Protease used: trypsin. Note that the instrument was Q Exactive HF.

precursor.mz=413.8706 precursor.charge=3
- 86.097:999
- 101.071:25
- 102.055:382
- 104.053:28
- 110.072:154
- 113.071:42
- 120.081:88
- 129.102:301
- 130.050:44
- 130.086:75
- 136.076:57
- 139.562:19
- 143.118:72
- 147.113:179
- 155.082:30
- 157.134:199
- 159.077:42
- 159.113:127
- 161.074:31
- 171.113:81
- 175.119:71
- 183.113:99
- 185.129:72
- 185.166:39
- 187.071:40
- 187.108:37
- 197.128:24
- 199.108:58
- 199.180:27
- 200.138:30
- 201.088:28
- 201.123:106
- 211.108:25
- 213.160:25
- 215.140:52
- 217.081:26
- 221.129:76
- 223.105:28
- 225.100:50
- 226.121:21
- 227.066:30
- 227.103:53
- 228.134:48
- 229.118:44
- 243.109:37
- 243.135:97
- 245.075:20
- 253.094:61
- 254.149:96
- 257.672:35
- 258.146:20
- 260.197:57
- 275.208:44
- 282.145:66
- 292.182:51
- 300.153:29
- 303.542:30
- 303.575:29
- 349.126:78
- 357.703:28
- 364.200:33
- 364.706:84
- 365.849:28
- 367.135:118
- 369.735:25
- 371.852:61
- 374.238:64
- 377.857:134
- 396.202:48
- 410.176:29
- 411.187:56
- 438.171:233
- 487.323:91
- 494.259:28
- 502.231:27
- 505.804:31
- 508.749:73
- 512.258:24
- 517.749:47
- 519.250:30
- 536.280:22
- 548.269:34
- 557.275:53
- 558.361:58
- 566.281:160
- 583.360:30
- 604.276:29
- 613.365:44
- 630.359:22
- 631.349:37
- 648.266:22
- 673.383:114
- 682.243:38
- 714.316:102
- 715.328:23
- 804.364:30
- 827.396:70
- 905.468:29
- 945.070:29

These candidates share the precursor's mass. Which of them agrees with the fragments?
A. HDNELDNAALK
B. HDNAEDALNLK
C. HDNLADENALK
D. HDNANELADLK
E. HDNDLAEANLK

B - HDNAEDALNLK. b and y ion matches: 6 for A, 11 for B, 5 for C, 6 for D and 6 for E.

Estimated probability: 99%
Ion assignments:
Imm-L/I: 86.097
Imm-E: 102.055
y1-18: 129.102
b4: 438.171
y1: 147.113
Imm-H: 110.072
b3: 367.135
y6: 673.383
y4: 487.323
b3-18: 349.126
y1-17: 130.086
y3: 374.238
b2: 253.094
y5: 558.361
y2: 260.197
a2: 225.100
b6: 682.243
int(DAL): 300.153
a4: 410.176
y9(2+): 494.259